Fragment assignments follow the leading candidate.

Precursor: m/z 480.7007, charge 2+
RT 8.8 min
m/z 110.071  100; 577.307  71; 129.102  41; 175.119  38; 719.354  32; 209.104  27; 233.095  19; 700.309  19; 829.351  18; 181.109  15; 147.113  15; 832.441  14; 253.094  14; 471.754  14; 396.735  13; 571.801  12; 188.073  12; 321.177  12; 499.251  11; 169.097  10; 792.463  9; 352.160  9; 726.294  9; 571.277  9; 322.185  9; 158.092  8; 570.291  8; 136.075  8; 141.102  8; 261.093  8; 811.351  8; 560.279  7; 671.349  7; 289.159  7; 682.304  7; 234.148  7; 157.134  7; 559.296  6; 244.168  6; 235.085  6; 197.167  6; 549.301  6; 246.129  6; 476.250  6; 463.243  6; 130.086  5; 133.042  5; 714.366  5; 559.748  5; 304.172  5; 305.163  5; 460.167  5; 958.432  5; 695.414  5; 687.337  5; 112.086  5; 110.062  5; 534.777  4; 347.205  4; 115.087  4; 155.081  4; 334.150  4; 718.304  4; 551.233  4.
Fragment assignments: 147.113 y1, 234.148 y2, 321.177 y3, 571.277 y5, 700.309 y6, 829.351 y7, 261.093 b2, 129.102 y1-18, 130.086 y1-17, 682.304 y6-18, 811.351 y7-18, 233.095 a2, 136.075 Imm-Y
Rank 1: MEESYSSK
Match confidence: secure
PTMs: none
Monoisotopic mass: 959.3906 Da
Precursor error: -3.9 ppm
Bonds covered: 6 of 7
Protein match: Thymopoietin (TMPO, F1MCA8)
Protein positions: 580-587
Protein's organism: Bos taurus
Neutral mass: 959.387 Da
Order taken from the database: S4-Y5

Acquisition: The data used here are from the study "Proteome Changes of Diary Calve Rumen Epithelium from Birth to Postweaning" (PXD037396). organism=Bos taurus. Sample conditions: strain: Holstein; material: rumen epithelium. Peptides were generated by digestion with trypsin. Mass spectrometer Q Exactive HF, fragmentation HCD.